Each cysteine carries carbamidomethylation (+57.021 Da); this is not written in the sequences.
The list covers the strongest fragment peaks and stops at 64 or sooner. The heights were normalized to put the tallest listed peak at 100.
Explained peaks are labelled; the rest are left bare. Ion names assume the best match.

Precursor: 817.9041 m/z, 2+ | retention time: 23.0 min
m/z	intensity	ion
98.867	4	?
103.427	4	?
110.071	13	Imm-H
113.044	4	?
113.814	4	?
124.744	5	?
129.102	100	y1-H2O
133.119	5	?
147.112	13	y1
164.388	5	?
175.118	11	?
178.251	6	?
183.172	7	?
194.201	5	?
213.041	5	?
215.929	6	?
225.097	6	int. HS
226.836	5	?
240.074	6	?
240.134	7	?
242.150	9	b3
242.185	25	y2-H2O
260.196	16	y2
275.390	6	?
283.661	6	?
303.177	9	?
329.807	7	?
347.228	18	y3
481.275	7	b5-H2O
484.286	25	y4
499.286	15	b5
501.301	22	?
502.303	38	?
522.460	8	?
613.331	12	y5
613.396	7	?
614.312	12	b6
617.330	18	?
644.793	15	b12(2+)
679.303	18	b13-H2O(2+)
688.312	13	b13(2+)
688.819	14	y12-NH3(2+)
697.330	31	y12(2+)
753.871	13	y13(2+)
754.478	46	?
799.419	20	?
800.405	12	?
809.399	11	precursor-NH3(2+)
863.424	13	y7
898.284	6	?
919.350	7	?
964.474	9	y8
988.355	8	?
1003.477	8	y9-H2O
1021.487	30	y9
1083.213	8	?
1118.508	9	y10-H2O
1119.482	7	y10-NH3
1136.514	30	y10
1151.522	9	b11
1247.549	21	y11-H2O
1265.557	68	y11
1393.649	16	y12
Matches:
1) GALKEDGTSYEHSIK - 99%
Calculated mass: 1633.7948 Da
Precursor mass error: -0.7 ppm
Intensity explained: 66%
Order not fixed by the main ion series: G1-A2, S9-Y10

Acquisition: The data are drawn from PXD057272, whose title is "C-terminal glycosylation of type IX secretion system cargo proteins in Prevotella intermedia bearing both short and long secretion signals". The analysed material came from Prevotella intermedia ATCC 25611 = DSM 20706. Experimental condition: strain: ATCC 25611; medium: brain-heart infusion and tryptic soy broth with hemin, vitamin K and cysteine; time: 24 h growth. The proteins underwent trypsin digestion. The instrument in this experiment was Orbitrap Fusion Lumos.